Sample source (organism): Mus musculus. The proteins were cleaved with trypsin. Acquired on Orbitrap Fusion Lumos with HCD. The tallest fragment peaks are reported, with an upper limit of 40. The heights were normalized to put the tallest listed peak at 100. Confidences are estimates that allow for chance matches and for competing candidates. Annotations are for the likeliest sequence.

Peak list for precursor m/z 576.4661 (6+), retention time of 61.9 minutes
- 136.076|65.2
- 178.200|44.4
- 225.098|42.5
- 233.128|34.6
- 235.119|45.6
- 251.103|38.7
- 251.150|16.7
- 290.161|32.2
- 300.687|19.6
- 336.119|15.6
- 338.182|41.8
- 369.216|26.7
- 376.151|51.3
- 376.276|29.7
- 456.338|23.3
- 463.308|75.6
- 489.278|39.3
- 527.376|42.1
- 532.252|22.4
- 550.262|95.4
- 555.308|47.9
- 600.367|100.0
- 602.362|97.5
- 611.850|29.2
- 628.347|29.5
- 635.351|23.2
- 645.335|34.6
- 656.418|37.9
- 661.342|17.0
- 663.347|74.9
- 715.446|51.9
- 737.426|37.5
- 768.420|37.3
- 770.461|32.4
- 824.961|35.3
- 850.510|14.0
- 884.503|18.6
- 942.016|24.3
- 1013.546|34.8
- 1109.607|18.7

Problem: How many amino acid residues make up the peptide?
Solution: It contains 28 residues.

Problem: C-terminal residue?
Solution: Lysine [K].

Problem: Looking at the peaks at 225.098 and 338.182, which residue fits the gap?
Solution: The gap is 113.084, which matches leucine or isoleucine (L/I), residue mass 113.084.

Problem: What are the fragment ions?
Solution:
376.28  y1
463.31  y2
600.37  y3
300.69  y3^2
737.43  y4
369.22  y4^2
850.51  y5
1109.61  y7
555.31  y7^2
611.85  y8^2
768.42  y11^2
824.96  y12^2
942.02  y14^2
628.35  y14^3
225.10  b2
338.18  b3
550.26  b5
663.35  b6
532.25  b5-18
645.34  b6-18
635.35  a6
235.12  int. PH
251.15  int. HI
336.12  int. DYG
376.15  int. PYD
661.34  int. PHINAQ
136.08  immonium Y

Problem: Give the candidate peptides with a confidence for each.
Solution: HSLPDLPYDYGALEPHINAQIMQLHHSK(+229.16)
Confidence: 0.99

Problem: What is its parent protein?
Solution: Superoxide dismutase [Mn], mitochondrial (Sod2, P09671), residues 26 to 53.